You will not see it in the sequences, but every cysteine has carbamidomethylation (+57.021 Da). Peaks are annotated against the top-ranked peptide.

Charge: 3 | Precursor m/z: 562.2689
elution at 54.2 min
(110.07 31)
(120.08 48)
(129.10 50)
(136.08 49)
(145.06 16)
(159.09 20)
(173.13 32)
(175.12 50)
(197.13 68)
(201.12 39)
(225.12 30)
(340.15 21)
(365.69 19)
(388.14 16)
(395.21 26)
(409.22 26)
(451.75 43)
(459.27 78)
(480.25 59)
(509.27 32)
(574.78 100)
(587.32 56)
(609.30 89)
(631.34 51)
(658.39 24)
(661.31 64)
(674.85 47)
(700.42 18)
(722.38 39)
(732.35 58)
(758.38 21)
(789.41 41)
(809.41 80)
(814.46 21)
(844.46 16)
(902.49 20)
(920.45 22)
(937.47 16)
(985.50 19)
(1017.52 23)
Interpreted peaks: y1+ = 175.12 | y3+ = 409.22 | y4+ = 480.25 | y5+ = 609.30 | y6+ = 722.38 | y7+ = 809.41 | y8+ = 937.47 | b2+ = 145.06 | b4+ = 388.14 | y8-NH3+ = 920.45 | Imm-F = 120.08
Candidate: GSQDFNVQSLEASFR
Probability: 0.99
Chemical formula: C72H109N21O26 | Precursor error: -0.2 ppm | Bond coverage: 9 of 14 | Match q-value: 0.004 | Observed mass: 1683.785 Da | Residues the ladder does not order: G1-S2, Q3-D4, F5-V7, S13-F14

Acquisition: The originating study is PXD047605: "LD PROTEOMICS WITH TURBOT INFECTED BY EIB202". In terms of species, the sample is from Scophthalmus maximus. Sample conditions: material: liver lipid droplets; time: 48 hours post-injection; treatment: PBS injection (control). The proteins had been digested by trypsin. MS instrument: Q Exactive HF | fragmentation: HCD.